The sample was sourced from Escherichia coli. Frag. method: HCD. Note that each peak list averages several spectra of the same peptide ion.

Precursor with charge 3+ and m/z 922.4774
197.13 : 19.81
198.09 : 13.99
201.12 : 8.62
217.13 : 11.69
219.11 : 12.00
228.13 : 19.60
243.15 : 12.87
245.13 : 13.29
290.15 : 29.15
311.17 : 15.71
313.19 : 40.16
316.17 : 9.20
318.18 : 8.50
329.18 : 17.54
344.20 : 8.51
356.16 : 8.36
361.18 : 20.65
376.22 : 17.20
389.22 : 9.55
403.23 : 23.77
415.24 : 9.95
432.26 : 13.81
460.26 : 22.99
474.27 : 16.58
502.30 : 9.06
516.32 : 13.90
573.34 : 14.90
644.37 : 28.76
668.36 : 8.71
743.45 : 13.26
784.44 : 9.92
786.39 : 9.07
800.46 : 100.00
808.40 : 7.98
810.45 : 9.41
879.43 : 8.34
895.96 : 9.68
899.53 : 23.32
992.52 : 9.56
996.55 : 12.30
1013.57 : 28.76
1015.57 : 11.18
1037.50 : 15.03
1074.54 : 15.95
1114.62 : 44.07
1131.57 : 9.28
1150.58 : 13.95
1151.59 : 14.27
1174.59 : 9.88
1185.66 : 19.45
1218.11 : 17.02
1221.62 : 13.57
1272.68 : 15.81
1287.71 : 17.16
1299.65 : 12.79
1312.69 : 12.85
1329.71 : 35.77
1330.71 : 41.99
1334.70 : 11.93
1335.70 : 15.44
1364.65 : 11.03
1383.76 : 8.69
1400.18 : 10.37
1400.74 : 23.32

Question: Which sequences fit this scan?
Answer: DAGHTNVLALQSSAAGSATNVGVQILDR
Match probability: 0.99
Next best: nothing close

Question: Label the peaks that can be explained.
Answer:
ion	m/z
internal VQ	228.13
y2	290.15
internal LQS-H2O	311.17
internal ALQ	313.19
internal LQS	329.18
y3	403.23
y4	516.32
y5	644.37
y6	743.45
y7	800.46
b8	808.40
b9	879.43
y8	899.53
b10	992.52
y9-NH3	996.55
y9	1013.57
y10	1114.62
y11	1185.66
y12	1272.68
y13-NH3	1312.69
y13	1329.71
y13 iso1	1330.71
y14	1400.74

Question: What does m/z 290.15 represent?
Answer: Peak at m/z 290.15, assigned y2: the last 2 residues (DR), charge 1+.